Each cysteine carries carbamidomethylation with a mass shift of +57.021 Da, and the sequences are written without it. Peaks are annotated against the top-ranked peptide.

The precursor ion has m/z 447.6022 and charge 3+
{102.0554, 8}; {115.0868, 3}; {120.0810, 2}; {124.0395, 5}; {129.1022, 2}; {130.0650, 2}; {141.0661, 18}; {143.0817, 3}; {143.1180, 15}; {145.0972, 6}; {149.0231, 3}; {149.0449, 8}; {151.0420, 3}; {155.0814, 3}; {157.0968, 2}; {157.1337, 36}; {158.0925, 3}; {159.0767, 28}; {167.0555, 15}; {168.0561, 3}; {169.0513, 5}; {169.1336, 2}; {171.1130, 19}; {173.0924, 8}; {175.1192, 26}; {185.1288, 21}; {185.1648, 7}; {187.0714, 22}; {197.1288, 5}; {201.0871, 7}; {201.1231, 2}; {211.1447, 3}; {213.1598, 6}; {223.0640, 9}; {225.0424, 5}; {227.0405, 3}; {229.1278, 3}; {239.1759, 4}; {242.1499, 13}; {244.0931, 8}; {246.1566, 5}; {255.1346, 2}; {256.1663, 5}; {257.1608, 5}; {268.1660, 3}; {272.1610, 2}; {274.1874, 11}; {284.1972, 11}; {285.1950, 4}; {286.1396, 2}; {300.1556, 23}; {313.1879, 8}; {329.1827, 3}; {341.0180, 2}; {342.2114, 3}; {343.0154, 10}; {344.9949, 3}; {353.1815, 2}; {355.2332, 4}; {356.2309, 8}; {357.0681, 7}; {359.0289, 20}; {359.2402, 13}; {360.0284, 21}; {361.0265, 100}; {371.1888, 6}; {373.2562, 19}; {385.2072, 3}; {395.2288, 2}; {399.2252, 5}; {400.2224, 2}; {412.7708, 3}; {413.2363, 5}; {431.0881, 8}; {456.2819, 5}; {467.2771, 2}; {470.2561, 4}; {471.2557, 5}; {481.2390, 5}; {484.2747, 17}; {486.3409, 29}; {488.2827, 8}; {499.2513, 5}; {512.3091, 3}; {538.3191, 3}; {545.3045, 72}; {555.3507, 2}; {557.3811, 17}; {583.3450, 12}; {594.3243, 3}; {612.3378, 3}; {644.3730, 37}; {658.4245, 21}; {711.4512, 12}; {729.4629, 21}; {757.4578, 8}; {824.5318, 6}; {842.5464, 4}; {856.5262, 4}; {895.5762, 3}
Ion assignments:
y1 175.1192
y2 274.1874
y3 373.2562
y4 486.3409
y5 557.3811
y6 658.4245
y7 729.4629
y8 842.5464
b2 187.0714
b3 244.0931
b6 499.2513
b7 612.3378
y1-NH3 158.0925
y2-NH3 257.1608
y3-NH3 356.2309
y7-H2O 711.4512
y8-H2O 824.5318
y8-H2O²⁺ 412.7708
y9-H2O 895.5762
b6-H2O 481.2390
b7-H2O 594.3243
a2 159.0767
a6 471.2557
int. GLA 242.1499
int. LAA 256.1663
int. ALV 284.1972
int. EGL 300.1556
int. GLAA 313.1879
imm(E) 102.0554
Putative peptide: GEGLAAIATALVVR [0.99]
Elemental formula: C59H105N17O18
Calculated monoisotopic mass: 1339.7823 Da
Precursor error: +1.8 ppm
Share of listed intensity explained: 34%
Backbone bonds with an ion: 10 of 13
Protein: 2-C-methyl-D-erythritol 2,4-cyclodiphosphate synthase (ispF, Q0RBN8)
Neutral mass: 1339.785 Da

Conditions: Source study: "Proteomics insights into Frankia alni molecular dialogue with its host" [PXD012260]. Sample organism: Frankia alni ACN14a. Sample conditions: strain: ACN14a. Protease: trypsin. Data acquired on Q Exactive.